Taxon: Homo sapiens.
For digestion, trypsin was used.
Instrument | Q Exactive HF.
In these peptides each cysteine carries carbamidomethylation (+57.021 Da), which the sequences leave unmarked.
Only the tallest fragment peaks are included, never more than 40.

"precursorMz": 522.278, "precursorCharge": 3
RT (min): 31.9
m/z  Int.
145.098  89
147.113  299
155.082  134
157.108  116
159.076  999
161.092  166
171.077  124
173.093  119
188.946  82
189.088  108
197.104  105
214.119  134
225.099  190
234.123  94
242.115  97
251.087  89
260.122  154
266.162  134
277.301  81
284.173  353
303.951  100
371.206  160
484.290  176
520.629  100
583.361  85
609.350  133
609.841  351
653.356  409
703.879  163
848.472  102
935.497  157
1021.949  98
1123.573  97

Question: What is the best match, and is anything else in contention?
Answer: SATSSASRPHVLSHK (0.99)

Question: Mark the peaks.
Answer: 147.113 [y1]; 284.173 [y2]; 371.206 [y3]; 484.290 [y4]; 583.361 [y5]; 609.841 [y11(2+)]; 653.356 [y12(2+)]; 703.879 [y13(2+)]; 159.076 [b2]; 260.122 [b3]; 266.162 [y2-18]; 242.115 [b3-18]; 145.098 [internal AT-28]; 155.082 [internal AT-18]; 161.092 [internal TS-28]; 171.077 [internal TS-18]; 173.093 [internal AT]; 189.088 [internal TS]; 197.104 [internal SH-28]; 225.099 [internal SH]

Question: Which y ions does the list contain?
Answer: y1, y2, y3, y4, y5, y11, y12 and y13.